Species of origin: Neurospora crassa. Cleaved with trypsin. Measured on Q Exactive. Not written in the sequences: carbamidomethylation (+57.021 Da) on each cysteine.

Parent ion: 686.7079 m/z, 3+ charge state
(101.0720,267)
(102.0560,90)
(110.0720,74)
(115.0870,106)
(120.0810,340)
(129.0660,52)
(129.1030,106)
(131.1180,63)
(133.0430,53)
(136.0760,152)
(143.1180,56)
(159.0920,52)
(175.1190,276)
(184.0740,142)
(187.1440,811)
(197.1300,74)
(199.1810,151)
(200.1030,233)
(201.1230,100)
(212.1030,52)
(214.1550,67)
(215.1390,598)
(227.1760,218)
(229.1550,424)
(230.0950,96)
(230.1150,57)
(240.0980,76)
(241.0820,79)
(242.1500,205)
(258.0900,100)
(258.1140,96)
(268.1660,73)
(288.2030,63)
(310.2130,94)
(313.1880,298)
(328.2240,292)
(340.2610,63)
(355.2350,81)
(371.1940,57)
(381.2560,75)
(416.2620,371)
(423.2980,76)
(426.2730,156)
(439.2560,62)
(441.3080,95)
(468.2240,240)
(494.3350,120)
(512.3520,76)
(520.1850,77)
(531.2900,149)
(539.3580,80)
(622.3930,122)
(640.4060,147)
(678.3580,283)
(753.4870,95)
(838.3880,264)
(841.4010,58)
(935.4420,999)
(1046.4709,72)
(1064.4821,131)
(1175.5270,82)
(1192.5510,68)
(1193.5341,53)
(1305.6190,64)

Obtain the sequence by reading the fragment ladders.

Precursor: m/z 686.7079; charge: 3+; neutral mass: 2057.102 Da.

Take water plus a proton (19.018) as the start and read the y series from the C-terminus:
y1 175.1190: +156.1012 = R
y2 288.2030: +113.0840 = L/I
y3 416.2620: +128.0590 = Q
y4 531.2900: +115.0280 = D
y5 678.3580: +147.0680 = F
y6 838.3880: +160.0300 = C(+57.02)
y7 935.4420: +97.0540 = P
y8 1064.4821: +129.0401 = E
y9 1192.5510: +128.0689 = Q
y10 1305.6190: +113.0680 = L/I
Remaining mass between the last y ion and MH+: 752.49 = a gap that this step does not resolve

b ladder, read from the N-terminal end, beginning with a proton (1.007):
b2 215.1390: +214.1317 = possibly L/I + T
b3 328.2240: +113.0850 = L/I
b4 441.3080: +113.0840 = L/I
b6 640.4060: +199.0980 = possibly A + Q
b7 753.4870: +113.0810 = L/I

These singly charged ions give only part of the sequence: [214.1317]LL[199.0980]LLQEPCFDQLR. Read L as L or I.

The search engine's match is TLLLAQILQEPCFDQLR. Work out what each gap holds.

TL weighs 214.132, for the gap of 214.1317.
AQ weighs 199.096, for the gap of 199.0980.
Total: 2057.098 Da calculated, 2057.102 Da from the precursor.

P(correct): 99%
Interpreted peaks: 935.44 (y7) | 187.14 (a2) | 215.14 (b2) | 416.26 (y3) | 120.08 (Imm-F) | 313.19 (int. LAQ) | 328.22 (b3) | 678.36 (y5) | 175.12 (y1) | 101.07 (Imm-Q) | 838.39 (y6) | 468.22 (y7++) | 200.10 (int. AQ) | 227.18 (int. LL) | 242.15 (int. QI) | 426.27 (int. LLAQ) | 199.18 (int. LL-CO) | 531.29 (y4) | 640.41 (b6) | 1064.48 (y8) | 622.39 (b6-H2O) | 494.34 (b5-H2O) | 258.09 (int. PC) | 230.10 (int. PC-CO) | 441.31 (b4) | 753.49 (b7) | 310.21 (b3-H2O) | 102.06 (Imm-E) | 1175.53 (y9-NH3) | 355.24 (int. QIL) | 520.19 (int. PCFD) | 423.30 (b4-H2O) | 197.13 (b2-H2O) | 1046.47 (y8-H2O) | 1192.55 (y9) | 214.16 (int. QI-CO) | 1305.62 (y10) | 288.20 (y2) | 340.26 (int. LLL) | 371.19 (int. LQE) | 133.04 (Imm-C(cam))